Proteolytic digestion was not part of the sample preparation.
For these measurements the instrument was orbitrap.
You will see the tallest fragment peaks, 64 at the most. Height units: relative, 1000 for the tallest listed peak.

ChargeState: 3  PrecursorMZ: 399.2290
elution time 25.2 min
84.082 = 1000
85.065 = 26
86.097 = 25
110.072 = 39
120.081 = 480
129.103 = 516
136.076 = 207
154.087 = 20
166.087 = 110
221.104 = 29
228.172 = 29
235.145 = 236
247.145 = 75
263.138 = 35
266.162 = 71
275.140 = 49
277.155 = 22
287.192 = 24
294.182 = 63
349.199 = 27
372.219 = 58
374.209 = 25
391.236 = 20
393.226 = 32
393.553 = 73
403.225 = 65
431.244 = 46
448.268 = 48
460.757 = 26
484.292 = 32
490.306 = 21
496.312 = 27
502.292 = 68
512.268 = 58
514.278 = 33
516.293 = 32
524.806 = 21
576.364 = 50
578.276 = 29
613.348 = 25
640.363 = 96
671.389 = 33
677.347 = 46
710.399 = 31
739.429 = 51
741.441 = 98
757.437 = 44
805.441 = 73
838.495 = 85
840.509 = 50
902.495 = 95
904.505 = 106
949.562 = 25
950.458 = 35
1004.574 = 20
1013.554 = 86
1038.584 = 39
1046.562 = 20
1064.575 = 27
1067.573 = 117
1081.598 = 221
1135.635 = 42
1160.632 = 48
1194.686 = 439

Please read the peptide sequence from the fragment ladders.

In neutral form, the 3+ precursor at m/z 399.2290 has a mass of 1194.665 Da.

Beginning at water plus a proton (19.018), read the y ions from the C-terminus:
y1 166.087: +147.069 = F
y2 294.182: +128.095 = K
y3 431.244: +137.062 = H
y4 578.276: +147.032 = M(+15.99)
y5 677.347: +99.071 = V
y6 805.441: +128.094 = K
y7 904.505: +99.064 = V
y8 1067.573: +163.068 = Y
From the last y ion to the intact peptide (MH+): 128.10 = K

b series read N-terminus first; origin at a proton (1.007):
b ion 391.236: +390.229 = a gap of unknown composition
b ion 902.495: +511.259 = a gap of unknown composition
Subtract the last b ion from the whole peptide (MH+, less water): 275.17 = possibly F + K (order not shown)

Matched peptide: KYVKVM[Oxidation]HKF. Calculated mass: 1194.658 Da.

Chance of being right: 99%
Peak labels: 166.087 -> y1, 294.182 -> y2, 431.244 -> y3, 578.276 -> y4, 677.347 -> y5, 805.441 -> y6, 403.225 -> y6^2, 904.505 -> y7, 1067.573 -> y8, 391.236 -> b3, 902.495 -> b7, 277.155 -> y2-NH3, 514.278 -> y4-CH4SO, 613.348 -> y5-CH4SO, 741.441 -> y6-CH4SO, 840.509 -> y7-CH4SO, 275.140 -> b2-NH3, 374.209 -> b3-NH3, 838.495 -> b7-CH4SO, 393.226 -> precursor-H2O^3, 393.553 -> precursor-NH3^3, 490.306 -> internal YVKV, 512.268 -> internal KVM[Oxidation]H, 84.082 -> imm(K-NH3), 110.072 -> imm(H), 120.081 -> imm(F), 136.076 -> imm(Y)